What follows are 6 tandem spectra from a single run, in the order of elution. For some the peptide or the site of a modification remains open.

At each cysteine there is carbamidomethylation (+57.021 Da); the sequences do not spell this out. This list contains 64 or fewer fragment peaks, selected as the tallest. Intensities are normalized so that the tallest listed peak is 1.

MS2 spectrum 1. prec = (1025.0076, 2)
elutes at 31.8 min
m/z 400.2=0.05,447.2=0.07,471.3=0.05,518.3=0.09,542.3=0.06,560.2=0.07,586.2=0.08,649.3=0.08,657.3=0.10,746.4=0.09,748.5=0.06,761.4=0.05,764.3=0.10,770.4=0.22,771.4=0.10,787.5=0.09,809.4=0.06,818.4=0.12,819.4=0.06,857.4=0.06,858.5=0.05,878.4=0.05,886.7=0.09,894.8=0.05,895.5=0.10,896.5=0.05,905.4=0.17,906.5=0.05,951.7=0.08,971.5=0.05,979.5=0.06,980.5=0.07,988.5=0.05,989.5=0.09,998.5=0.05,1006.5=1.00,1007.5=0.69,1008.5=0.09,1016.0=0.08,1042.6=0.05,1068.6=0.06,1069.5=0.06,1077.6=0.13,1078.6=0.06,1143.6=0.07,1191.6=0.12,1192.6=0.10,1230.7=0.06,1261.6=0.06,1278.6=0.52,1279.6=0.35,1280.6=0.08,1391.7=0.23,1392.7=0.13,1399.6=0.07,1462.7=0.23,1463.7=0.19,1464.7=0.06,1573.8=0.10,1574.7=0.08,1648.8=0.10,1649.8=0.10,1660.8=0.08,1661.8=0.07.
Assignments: {"1006.5": "y10", "1007.5": "y10 M+1", "1278.6": "y13", "1279.6": "y13 M+1", "1462.7": "y15", "1391.7": "y14", "770.4": "b7", "1463.7": "y15 M+1", "905.4": "y9", "1392.7": "y14 M+1", "1077.6": "y11", "818.4": "y8", "1191.6": "y12", "1192.6": "y12 M+1", "1649.8": "y16 M+1", "1648.8": "y16", "657.3": "b6", "771.4": "b7 M+1", "989.5": "y10-17", "951.7": "b19^2 or y19-18^2", "1660.8": "b17", "586.2": "b5", "1143.6": "b11", "1661.8": "b17 M+1", "1230.7": "b12", "1078.6": "y11 M+1", "1261.6": "y13-17", "819.4": "y8 M+1", "857.4": "b8", "1042.6": "b10", "906.5": "y9 M+1", "971.5": "b9", "400.2": "b4", "988.5": "y10-18", "761.4": "y7"}
Putative peptide: KEAAWAISNATSGGSNDQIK as its M+1 isotope
Confidence: 99%
Other candidates: none in contention
Chemical formula: C86H138N26O32 | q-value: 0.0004 | Precursor neutral mass: 2048.001 Da (M+1 peak)

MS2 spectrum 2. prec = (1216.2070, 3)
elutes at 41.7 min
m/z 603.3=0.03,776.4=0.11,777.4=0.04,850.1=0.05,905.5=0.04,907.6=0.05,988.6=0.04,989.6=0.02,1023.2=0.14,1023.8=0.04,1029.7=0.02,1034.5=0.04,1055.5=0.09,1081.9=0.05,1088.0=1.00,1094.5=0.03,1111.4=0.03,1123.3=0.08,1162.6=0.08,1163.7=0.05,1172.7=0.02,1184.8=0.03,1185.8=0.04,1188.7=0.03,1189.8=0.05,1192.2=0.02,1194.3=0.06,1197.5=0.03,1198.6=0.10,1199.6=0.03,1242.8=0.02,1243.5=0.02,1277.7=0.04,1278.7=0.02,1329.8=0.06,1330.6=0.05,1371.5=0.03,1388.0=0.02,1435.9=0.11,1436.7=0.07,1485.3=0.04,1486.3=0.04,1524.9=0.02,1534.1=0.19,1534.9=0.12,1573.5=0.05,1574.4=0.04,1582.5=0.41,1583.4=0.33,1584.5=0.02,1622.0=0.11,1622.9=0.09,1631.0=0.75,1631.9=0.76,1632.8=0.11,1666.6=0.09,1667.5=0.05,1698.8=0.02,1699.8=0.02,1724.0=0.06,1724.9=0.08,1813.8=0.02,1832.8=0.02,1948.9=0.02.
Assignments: {"1631.0": "y30^2", "1582.5": "y29^2", "1534.1": "y28^2", "1023.2": "y28^3", "1622.0": "b30^2 or y30-18^2", "1435.9": "b26^2", "776.4": "y8", "1666.6": "y31^2", "1055.5": "y29^3", "1162.6": "y11", "1724.0": "y32^2", "1194.3": "y21^2", "1329.8": "y24^2", "1163.7": "y11 M+1", "777.4": "y8 M+1", "1034.5": "y10", "905.5": "y9", "1485.3": "y27^2", "988.6": "b10", "1277.7": "y12", "1188.7": "b12", "989.6": "b10 M+1", "1029.7": "y18^2", "1832.8": "b18", "1278.7": "y12 M+1", "1698.8": "y15", "1813.8": "y16"}
Putative peptide: AKDAPPPPVDAEAAEEEDDEYEDKEEPSGMGSIK as its M+1 isotope
Confidence: 99%
Other candidates: none in contention
Chemical formula: C153H233N37O64S | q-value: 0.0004 | Precursor neutral mass: 3645.599 Da (M+1 peak)

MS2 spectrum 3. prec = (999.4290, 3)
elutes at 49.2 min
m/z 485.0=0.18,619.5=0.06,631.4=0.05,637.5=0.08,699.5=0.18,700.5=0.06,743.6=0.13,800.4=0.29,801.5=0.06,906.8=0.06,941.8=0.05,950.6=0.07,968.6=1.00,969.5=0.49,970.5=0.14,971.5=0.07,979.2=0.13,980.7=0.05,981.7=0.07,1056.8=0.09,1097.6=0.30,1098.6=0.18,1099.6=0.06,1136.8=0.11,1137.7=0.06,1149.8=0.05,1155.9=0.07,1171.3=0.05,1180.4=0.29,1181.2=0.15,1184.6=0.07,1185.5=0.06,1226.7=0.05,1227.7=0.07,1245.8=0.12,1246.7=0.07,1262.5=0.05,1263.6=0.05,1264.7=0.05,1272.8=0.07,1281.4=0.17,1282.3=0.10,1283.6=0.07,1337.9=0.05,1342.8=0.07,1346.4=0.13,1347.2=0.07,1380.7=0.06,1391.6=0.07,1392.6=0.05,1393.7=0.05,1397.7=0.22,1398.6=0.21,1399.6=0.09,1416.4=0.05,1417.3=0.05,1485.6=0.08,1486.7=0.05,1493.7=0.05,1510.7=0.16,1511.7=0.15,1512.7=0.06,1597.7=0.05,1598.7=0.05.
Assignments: {"968.6": "y9", "969.5": "y9 M+1", "1097.6": "y10", "800.4": "y7", "1180.4": "y22^2", "1397.7": "b13", "485.0": "y9^2", "699.5": "y6 or b13^2", "1281.4": "y24^2", "1510.7": "b14", "1511.7": "b14 M+1", "743.6": "y14^2", "1346.4": "b25^2", "1245.8": "y23^2", "1136.8": "y21^2", "1056.8": "y20^2", "637.5": "b6", "1485.6": "y14", "1184.6": "b11", "1283.6": "y12", "619.5": "b6-18", "801.5": "y7 M+1", "1185.5": "b11 M+1", "1486.7": "y14 M+1", "1598.7": "y15", "1597.7": "b15", "1226.7": "y11"}
Putative peptide: SFTVAMSCGNENVLSDGEEPATCAYSAK as its M+1 isotope
Confidence: 55%
Other candidates: SFTVAMSCGNEN(deam)VLSDGEEPATCAYSAK, 30%; SFTVAMSCGN(deam)ENVLSDGEEPATCAYSAK, 10%
Precursor neutral mass: 2995.265 Da (M+1 peak)

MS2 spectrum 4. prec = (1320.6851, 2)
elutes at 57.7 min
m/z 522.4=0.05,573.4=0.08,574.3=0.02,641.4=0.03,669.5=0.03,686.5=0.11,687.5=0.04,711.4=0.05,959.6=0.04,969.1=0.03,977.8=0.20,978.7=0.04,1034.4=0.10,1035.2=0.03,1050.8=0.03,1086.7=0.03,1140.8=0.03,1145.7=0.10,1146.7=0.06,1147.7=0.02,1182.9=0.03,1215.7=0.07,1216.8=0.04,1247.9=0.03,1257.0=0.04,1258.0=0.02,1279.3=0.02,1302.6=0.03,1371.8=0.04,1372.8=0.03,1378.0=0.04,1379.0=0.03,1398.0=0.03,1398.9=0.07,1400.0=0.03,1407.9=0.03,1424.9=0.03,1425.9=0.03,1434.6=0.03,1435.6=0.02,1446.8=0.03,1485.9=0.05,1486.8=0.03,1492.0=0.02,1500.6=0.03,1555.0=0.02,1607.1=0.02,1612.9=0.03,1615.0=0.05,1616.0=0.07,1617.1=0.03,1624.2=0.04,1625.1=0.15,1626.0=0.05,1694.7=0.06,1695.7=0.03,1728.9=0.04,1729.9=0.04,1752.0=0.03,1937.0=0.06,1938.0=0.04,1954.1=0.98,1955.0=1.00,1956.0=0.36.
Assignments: {"1955.0": "y16 M+1", "1954.1": "y16", "977.8": "y16^2", "686.5": "b6", "1034.4": "y17^2", "573.4": "b5", "1215.7": "y9", "1937.0": "y16-17", "1615.0": "y13", "1485.9": "y12", "522.4": "y4", "1371.8": "y11", "687.5": "b6 M+1", "1728.9": "y14", "1938.0": "y16-17 M+1", "1216.8": "y9 M+1", "1729.9": "y14 M+1", "1424.9": "b13", "1486.8": "y12 M+1", "1372.8": "y11 M+1", "1086.7": "y8", "1407.9": "b13-17", "1425.9": "b13 M+1", "669.5": "b6-17", "574.3": "b5 M+1"}
Putative peptide: FQLAIIPQNENGVECYQIYVLK as its M+1 isotope
Confidence: 50%
Other candidates: FQLAIIPQNEN(deam)GVECYQIYVLK, 20%; FQLAIIPQN(deam)ENGVECYQIYVLK, 10%; FELAIIPQNENGVECYQIYVLK, 5%; none of these, 15%
Precursor neutral mass: 2639.356 Da (M+1 peak)

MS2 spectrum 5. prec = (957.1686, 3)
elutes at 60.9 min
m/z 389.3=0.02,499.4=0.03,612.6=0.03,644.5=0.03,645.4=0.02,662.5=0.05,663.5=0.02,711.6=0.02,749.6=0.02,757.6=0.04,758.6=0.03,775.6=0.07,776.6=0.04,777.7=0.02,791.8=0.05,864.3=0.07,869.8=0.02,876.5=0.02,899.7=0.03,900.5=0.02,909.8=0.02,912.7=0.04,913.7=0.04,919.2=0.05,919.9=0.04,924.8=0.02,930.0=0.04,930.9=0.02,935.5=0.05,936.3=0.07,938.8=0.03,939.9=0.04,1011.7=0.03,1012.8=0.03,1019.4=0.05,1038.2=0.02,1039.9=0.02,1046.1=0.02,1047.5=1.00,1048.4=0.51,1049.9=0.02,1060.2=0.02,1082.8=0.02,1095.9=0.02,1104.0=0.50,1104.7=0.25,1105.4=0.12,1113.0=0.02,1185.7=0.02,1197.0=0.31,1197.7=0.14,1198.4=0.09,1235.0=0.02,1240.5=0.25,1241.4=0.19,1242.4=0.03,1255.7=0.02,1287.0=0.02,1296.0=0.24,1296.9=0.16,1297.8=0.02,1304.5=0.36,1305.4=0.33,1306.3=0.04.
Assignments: {"1047.5": "y19^2", "1104.0": "y20^2", "1304.5": "y23^2", "1197.0": "y21^2", "1240.5": "y22^2", "775.6": "b6", "662.5": "b5", "912.7": "y8", "757.6": "b6-18", "776.6": "b6 M+1", "499.4": "y5", "1011.7": "y9", "612.6": "y6", "644.5": "b5-18", "1060.2": "b18^2", "1255.7": "y11", "663.5": "b5 M+1", "389.3": "b3"}
Putative peptide: IM(ox)QSWLPANEALLEMIVYHLPSPAK as its M+2 isotope
Confidence: 50%
Other candidates: IM(ox)QSWLPAN(deam)EALLEMIVYHLPSPAK as its M+1 isotope, 35%
Precursor neutral mass: 2868.484 Da (M+2 peak)

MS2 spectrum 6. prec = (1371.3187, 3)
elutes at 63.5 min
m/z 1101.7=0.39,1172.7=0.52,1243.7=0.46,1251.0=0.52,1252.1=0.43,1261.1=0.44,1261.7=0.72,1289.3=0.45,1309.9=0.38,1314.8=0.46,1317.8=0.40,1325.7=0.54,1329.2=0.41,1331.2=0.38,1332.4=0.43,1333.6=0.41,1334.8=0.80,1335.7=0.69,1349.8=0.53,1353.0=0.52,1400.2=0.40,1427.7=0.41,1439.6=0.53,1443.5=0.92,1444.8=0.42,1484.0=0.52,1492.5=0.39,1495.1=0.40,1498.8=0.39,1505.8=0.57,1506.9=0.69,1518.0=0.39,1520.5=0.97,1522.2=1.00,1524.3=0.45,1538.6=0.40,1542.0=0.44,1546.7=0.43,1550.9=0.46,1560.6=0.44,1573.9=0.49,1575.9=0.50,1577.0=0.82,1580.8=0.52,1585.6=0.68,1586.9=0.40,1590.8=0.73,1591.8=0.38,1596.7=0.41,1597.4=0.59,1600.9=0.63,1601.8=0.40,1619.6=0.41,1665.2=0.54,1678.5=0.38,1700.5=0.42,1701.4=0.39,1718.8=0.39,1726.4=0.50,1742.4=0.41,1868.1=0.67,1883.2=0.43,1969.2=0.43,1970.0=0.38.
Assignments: {"1334.8": "y25^2", "1590.8": "b15", "1585.6": "y30^2", "1505.8": "y14", "1172.7": "y11", "1243.7": "y12", "1261.1": "y24^2", "1969.2": "b38^2", "1883.2": "y36^2", "1492.5": "y28^2", "1101.7": "y10", "1718.8": "b17", "1591.8": "b15 M+1"}
Putative peptide: VCSLAVQALADDAEFGADQSELDSLDFAADLAQDTVLAR as its M+1 isotope
Confidence: 40%
Other candidates: none of these, 60%
Precursor neutral mass: 4110.934 Da (M+1 peak)

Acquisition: Sample organism: Chlamydomonas reinhardtii. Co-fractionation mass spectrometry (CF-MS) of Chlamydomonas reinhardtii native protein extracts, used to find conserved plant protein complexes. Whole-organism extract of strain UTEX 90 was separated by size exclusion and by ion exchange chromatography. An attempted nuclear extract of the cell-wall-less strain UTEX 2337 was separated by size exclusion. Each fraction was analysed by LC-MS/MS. Native lysis (liquid N2 grinding, freeze-thaw, NP40 buffer, sonication) or CelLytic PN nuclear extraction; SEC (BioSep-SEC-s4000) or mixed-bed ion exchange (PolyWAX-PolyWAX-PolyCAT); trypsin digestion (SP3 or in solution); C18 desalting; 75 min topspeed CID LC-MS/MS on Orbitrap Fusion or Fusion Lumos. Sample details: run type: fraction series; material: whole cells; fraction: 50. Digested with trypsin. The data were collected using CID fragmentation. Fragment tolerance: 0.5 m/z.